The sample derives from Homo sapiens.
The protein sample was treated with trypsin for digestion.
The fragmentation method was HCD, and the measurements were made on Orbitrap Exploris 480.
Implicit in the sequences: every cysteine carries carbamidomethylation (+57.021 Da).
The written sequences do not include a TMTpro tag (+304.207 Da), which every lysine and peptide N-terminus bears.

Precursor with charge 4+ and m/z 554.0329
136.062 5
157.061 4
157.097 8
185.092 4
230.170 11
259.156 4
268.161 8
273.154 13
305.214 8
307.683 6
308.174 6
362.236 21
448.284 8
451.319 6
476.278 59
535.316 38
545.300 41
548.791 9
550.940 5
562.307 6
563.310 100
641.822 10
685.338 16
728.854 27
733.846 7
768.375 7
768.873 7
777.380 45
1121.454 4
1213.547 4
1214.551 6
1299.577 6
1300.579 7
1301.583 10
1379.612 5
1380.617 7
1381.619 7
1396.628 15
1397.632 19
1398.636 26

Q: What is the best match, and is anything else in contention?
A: GNSPPSSGEACREEK (99%)

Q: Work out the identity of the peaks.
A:
mz,ion
157.097,int(SP-CO)
185.092,int(SP)
305.214,intact tag
362.236,b1
448.284,a2
451.319,y1
476.278,b2
535.316,a3
545.300,b3-H2O
548.791,y6^2
550.940,y12^3
563.310,b3
641.822,y8^2
685.338,y9^2
728.854,y10^2
768.375,y11-H2O^2
768.873,y11-NH3^2
777.380,y11^2

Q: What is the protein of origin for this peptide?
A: N-alpha-acetyltransferase 10 (NAA10, P41227), residues 184 to 198.

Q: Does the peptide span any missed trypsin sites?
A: The number of missed sites is 1: after R12.

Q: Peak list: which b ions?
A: b1, b2 and b3.

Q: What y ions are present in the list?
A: y1, y6, y8, y9, y10, y11 and y12.